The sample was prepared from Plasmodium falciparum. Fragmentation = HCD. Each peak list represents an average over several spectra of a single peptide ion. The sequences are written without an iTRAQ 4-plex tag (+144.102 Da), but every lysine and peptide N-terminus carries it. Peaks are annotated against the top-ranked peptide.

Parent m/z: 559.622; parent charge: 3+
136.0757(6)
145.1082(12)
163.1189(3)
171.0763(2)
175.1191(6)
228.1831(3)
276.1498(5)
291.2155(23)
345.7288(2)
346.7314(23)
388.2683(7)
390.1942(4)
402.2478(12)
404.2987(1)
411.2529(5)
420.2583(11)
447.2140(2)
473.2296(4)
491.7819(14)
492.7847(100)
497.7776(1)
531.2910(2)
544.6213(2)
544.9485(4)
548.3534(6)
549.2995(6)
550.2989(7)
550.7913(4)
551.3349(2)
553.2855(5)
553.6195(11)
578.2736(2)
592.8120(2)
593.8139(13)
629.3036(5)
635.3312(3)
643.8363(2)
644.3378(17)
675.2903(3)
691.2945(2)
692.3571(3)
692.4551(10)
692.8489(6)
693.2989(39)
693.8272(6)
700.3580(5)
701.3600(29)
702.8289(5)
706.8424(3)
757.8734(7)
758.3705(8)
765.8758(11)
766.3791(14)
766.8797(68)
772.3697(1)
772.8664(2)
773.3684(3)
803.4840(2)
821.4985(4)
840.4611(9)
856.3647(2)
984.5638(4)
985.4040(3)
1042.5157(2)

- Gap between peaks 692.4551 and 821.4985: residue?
  Observed 129.0434, residue mass 129.0426, matched to glutamate (E).

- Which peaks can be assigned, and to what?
  y1 = 291.2155, y2 = 420.2583, y3 = 692.4551, y3++ = 346.7314, y4 = 821.4985, y4++ = 411.2529, y5 = 984.5638, y5++ = 492.7847, y6++ = 550.2989, y7++ = 593.8139, y8++ = 644.3378, y9++ = 701.3600, b1 = 276.1498, b2 = 390.1942, b4 = 578.2736, b5 = 693.2989, b6 = 856.3647, b7 = 985.4040, b8++ = 629.3036, b9++ = 693.8272, y2-H2O = 402.2478, y4-H2O = 803.4840, y8-H2O++ = 635.3312, y9-H2O++ = 692.3571, y9-NH3++ = 692.8489, b3-H2O = 473.2296, b5-H2O = 675.2903, precursor-H2O+++ = 553.6195, internal EKE = 531.2910, imm(Y) = 136.0757, tag ion = 145.1082, y6++ isotope = 550.7913

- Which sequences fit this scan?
  MNTSDYEKEK (0.99)

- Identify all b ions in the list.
  b1, b2, b4, b5, b6, b7, b8 and b9.